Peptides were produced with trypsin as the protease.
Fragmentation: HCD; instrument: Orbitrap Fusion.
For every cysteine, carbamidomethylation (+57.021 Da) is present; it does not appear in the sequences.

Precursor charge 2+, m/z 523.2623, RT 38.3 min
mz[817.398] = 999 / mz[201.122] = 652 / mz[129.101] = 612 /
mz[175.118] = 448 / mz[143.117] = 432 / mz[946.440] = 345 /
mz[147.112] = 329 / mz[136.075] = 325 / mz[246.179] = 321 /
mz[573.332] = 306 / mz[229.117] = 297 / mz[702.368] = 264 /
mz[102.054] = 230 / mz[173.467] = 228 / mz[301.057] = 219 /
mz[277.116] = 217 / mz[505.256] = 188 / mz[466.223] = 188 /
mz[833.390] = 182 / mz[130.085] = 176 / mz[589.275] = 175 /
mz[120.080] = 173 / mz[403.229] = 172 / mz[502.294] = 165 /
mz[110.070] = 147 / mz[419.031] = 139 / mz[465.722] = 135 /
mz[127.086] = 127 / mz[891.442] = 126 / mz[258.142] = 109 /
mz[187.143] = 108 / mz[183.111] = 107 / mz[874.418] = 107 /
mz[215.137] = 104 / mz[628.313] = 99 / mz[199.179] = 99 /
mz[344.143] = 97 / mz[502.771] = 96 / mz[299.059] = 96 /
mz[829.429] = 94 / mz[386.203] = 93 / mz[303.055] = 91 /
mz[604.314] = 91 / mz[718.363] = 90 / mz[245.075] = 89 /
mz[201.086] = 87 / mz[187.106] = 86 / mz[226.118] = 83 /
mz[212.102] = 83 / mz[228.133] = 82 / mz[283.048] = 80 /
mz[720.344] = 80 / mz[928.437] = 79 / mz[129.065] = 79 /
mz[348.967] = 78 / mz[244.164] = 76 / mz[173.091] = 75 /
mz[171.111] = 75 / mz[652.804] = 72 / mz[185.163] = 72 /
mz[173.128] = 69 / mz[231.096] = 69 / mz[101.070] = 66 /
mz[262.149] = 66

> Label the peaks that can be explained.
ion	m/z
y1 +R	175.118
y3 +LD	403.229
y4 +V	502.294
y5 +A	573.332
y6 +E	702.368
y7 +D	817.398
y8 +E	946.440
b2 +VE	229.117
b3 +D	344.143
y3-NH3	386.203
y8-H2O	928.437
a2	201.122
imm E	102.054

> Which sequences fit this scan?
- VEDEAVLDR (prob. 0.99)

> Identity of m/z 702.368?
m/z 702.368 is labelled y6, which refers to the last 6 residues (EAVLDR), charge 1+.